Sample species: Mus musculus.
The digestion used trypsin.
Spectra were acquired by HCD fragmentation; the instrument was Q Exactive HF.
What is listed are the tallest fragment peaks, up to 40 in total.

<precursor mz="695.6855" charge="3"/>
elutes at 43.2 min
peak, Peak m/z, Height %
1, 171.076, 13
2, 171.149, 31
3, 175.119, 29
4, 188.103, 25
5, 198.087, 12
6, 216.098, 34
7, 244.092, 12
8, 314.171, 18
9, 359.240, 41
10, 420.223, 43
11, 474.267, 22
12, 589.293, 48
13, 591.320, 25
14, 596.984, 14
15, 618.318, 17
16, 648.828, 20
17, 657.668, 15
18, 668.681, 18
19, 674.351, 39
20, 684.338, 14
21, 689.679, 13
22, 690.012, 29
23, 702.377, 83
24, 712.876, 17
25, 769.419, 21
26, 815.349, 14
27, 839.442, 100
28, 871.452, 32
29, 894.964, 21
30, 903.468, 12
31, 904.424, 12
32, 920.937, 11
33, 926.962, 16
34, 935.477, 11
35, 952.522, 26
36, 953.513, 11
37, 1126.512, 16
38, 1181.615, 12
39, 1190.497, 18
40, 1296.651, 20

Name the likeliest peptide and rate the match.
{"NTQGM(ox)LKDTQLHLDDALR": "99%"}

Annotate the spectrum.
175.119 is y1, 359.240 is y3, 474.267 is y4, 589.293 is y5, 702.377 is y6, 839.442 is y7, 420.223 is y7++, 952.522 is y8, 1181.615 is y10, 591.320 is y10++, 1296.651 is y11, 648.828 is y11++, 712.876 is y12++, 769.419 is y13++, 871.452 is y15++, 935.477 is y16++, 657.668 is y17+++, 216.098 is b2, 904.424 is b8, 926.962 is y16-NH3++, 198.087 is b2-H2O, 188.103 is a2, 674.351 is parent-CH4SO+++, 689.679 is parent-H2O+++, 690.012 is parent-NH3+++